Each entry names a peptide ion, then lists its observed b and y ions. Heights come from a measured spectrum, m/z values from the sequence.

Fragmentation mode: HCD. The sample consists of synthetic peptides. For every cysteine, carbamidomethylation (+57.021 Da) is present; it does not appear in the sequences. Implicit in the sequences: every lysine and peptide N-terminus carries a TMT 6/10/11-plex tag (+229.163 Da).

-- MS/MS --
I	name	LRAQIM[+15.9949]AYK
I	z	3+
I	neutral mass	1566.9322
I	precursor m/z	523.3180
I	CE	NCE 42
#Product m/z,Abundance,Annotation
250.181,210,b2++
285.700,120,b3++
343.254,120,b1
349.729,290,b4++
376.276,1000,y1
406.271,130,b5++
479.789,90,b6++
499.355,60,b2
515.307,30,b7++
539.339,620,y2
570.393,320,b3
610.376,650,y3
757.412,40,y4
811.535,70,b5

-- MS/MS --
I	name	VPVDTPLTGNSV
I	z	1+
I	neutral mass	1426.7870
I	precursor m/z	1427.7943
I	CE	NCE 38
#Product m/z,Abundance,Annotation
329.239,1000,b1
426.291,100,b2
477.230,40,y5
525.360,90,b3
640.387,650,b4
687.367,100,y7
741.434,110,b5
838.487,30,b6
951.571,30,b7

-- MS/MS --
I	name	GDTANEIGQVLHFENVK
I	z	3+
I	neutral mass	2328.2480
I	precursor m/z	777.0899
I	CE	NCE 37
#Product m/z,Abundance,Annotation
287.192,20,b1
376.276,390,y1
402.219,130,b2
475.344,170,y2
501.782,350,y6++
503.266,70,b3
558.324,50,y7++
574.303,190,b4
589.387,330,y3
688.346,300,b5
700.398,90,y10++
718.430,550,y4
732.886,140,b12++
756.940,20,y11++
806.420,50,b13++
817.389,1000,b6
821.462,10,y12++
865.498,880,y5
870.941,60,b14++
914.002,10,y14++
927.963,50,b15++
930.473,290,b7
964.526,20,y15++
977.497,20,b16++
987.494,290,b8
1002.557,450,y6
1115.553,520,b9
1214.621,290,b10
1327.706,240,b11
1399.790,40,y10

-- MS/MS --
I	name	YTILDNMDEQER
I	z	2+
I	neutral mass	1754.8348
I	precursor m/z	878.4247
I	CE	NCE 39
#Product m/z,Abundance,Annotation
175.119,700,y1
304.162,100,y2
393.234,530,b1
432.220,310,y3
494.281,710,b2
561.263,980,y4
607.365,360,b3
720.449,370,b4
835.476,540,b5
921.373,1000,y7
949.519,320,b6
1036.400,200,y8
1080.560,140,b7
1149.484,250,y9
1195.587,240,b8
1262.568,200,y10
1363.616,290,y11

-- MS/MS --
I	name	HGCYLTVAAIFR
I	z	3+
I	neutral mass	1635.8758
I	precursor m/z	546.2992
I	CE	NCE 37
#Product m/z,Abundance,Annotation
175.119,170,y1
184.118,20,b1++
212.629,30,b2++
292.644,430,b3++
322.187,60,y2
367.229,120,b1
374.176,280,b4++
424.251,110,b2
430.718,30,b5++
435.271,80,y3
481.242,40,b6++
506.309,400,y4
577.346,940,y5
584.281,830,b3
676.414,540,y6
747.345,740,b4
777.462,1000,y7
860.429,160,b5
890.546,180,y8
961.476,50,b6
1053.609,40,y9